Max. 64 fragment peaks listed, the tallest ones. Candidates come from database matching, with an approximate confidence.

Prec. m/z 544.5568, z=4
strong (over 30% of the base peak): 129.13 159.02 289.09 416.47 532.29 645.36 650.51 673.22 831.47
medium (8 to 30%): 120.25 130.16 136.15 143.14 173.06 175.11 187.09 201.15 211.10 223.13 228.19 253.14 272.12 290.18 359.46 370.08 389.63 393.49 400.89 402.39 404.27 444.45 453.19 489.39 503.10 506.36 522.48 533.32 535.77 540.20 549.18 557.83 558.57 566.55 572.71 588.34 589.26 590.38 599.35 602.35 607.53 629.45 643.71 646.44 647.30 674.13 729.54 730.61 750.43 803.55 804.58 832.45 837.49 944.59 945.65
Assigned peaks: y1 +R (175.11) | y2 +N (289.09) | y3 +D (404.27) | y4 +K (532.29) | y5 +L (645.36) | y7 +LW (944.59) | y8^2 +V (522.48) | y10^2 +LT (629.45) | y12^2 +LS (729.54) | y16^3 (650.51) | b2 +VK (228.19) | y2-17 (272.12) | b5-18 (599.35) | b10-18^2 (557.83) | b11-18^2 (607.53) | b7^2 or y6^2 (416.47) | y11^2 or b12^2 (673.22) | y6 or b7 (831.47) | parent-18^4 (540.20) | W immonium (159.02) | y4+i (533.32) | y5+i (646.44) | y7+i (945.65)
Top candidate: VKHDHTLSLTVLWLKDNR
Match confidence: 99%
Mods: none
Mass error: +1.0 ppm
Intensity explained: 46%
Backbone bonds with an ion: 10 of 17
Source protein: Neuronal cell adhesion molecule (NRCAM, Q92823)
Location: 569-586
Organism: Homo sapiens
Neutral mass: 2174.198 Da

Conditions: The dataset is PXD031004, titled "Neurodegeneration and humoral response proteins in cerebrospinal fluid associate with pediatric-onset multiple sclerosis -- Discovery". In terms of species, the sample is from Homo sapiens. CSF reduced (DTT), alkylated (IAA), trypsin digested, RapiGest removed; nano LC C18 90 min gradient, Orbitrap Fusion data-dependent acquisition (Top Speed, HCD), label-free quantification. The sample: material: cerebrospinal fluid; time: first demyelinating attack. Digestion of the proteins employed trypsin. Spectra from Orbitrap Fusion. Fragment masses are of low resolution, good to about 0.5 m/z.